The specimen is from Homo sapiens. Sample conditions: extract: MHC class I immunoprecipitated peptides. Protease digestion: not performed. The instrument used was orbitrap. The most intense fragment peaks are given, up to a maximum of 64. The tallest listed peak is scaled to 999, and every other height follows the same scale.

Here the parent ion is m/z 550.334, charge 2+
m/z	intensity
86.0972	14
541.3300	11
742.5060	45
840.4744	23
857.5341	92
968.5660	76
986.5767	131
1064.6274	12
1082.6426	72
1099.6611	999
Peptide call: LEDRGIRKI (confident, 99%)
Calculated monoisotopic mass: 1098.6509 Da
Intensity explained: 94%
From protein: Nucleolar protein 58 (NOP58, Q9Y2X3)
Observed mass: 1098.653 Da
Stretches of unproven order: R4-R7
Annotation: {"imm(L/I)": 86.10, "precursor-H2O++": 541.33, "y6": 742.51, "b7": 840.47, "y7": 857.53, "b8": 968.57, "y8": 986.58, "precursor": 1099.66}